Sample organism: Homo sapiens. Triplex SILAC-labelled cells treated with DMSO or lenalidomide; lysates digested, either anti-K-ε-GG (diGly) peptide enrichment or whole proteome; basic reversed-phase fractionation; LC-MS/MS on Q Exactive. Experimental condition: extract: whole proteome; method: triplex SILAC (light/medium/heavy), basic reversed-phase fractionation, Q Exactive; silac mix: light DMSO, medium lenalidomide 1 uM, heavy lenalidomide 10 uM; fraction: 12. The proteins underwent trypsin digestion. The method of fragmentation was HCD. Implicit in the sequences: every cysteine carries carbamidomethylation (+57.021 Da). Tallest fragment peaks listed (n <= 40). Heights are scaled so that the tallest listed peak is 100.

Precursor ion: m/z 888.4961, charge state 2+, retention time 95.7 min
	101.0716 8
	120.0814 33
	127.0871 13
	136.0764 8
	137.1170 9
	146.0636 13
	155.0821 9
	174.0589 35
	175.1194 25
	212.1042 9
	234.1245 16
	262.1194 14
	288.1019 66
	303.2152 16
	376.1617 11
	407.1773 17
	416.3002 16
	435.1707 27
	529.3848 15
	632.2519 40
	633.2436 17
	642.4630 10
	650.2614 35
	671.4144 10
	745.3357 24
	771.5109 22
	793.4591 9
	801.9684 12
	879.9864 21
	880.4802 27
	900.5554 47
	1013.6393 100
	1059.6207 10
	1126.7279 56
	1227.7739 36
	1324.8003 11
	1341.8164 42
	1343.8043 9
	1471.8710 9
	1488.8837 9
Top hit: [+42.0106]-MNFNTILEEILIKR
Match confidence: 0.99
Modifications: acetylation on the N-terminus
Molecular formula: C80H134N20O23S
Explained intensity: 90%
Bonds covered: 13 of 13
Measured neutral mass: 1774.978 Da
Order not fixed by the main ion series: none
Labelled peaks: 175.12 = y1 | 303.22 = y2 | 416.30 = y3 | 529.38 = y4 | 642.46 = y5 | 771.51 = y6 | 900.56 = y7 | 1013.64 = y8 | 1126.73 = y9 | 1227.77 = y10 | 1341.82 = y11 | 671.41 = y11²⁺ | 1488.88 = y12 | 801.97 = y13²⁺ | 174.06 = b1 | 288.10 = b2 | 435.17 = b3 | 650.26 = b5 | 1324.80 = y11-NH3 | 1471.87 = y12-NH3 | 793.46 = y13-NH3²⁺ | 632.25 = b5-H2O | 745.34 = b6-H2O | 146.06 = a1 | 407.18 = a3 | 879.99 = precursor-NH3²⁺ | 234.12 = NF-CO internal | 262.12 = NF internal | 376.16 = NFN internal | 120.08 = F immonium | 880.48 = precursor-NH3²⁺+i